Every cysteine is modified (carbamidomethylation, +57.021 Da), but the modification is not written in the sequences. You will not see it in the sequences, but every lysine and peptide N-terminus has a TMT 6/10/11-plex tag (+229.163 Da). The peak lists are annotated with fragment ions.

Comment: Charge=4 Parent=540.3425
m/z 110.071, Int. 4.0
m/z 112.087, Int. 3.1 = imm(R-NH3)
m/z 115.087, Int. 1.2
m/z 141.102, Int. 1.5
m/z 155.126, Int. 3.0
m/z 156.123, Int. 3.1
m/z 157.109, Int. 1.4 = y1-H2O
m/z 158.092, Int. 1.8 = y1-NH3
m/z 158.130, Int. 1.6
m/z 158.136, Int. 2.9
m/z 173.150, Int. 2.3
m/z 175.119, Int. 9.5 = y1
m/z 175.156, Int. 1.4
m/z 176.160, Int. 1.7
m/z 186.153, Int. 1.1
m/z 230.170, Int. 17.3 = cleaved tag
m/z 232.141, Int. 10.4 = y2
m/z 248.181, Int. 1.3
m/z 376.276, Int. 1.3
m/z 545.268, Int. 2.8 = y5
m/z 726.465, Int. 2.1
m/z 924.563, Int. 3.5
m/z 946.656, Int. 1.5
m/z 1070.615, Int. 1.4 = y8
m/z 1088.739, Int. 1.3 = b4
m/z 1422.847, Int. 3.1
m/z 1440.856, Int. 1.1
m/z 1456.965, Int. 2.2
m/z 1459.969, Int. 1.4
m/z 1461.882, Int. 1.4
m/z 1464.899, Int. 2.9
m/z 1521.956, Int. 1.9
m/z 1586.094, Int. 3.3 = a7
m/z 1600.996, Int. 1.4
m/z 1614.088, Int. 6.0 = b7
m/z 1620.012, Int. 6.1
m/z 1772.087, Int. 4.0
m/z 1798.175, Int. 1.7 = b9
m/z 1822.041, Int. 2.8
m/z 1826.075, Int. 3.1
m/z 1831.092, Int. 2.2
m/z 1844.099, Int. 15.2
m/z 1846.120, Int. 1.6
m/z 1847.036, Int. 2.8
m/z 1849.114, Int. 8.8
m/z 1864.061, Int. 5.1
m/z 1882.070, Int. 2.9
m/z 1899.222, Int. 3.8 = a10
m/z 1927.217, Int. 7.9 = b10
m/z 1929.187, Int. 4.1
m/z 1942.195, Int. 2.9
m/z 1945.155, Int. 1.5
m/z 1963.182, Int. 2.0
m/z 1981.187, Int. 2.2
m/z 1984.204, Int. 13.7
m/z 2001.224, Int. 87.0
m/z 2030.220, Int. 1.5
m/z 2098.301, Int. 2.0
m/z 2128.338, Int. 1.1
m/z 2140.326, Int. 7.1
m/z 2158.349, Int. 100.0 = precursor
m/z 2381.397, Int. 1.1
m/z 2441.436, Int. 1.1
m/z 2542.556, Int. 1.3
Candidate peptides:
#1 KKGSPAKPSEGR	90%
Modified residues: only the fixed ones | Elemental formula: C84[13C]16H172N22[15N]4O25 | Theoretical neutral mass: 2157.3405 Da | Mass error: +0.2 ppm | Explained intensity: 42% | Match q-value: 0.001

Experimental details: Source organism: Homo sapiens. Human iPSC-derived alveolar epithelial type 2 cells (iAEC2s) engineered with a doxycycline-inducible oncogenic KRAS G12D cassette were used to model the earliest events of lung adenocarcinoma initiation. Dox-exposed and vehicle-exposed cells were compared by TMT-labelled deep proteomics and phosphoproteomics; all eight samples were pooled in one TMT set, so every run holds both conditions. Digestion enzyme: trypsin. Measured on Q Exactive HF-X. Note that fragments of known charge are reported as if singly charged.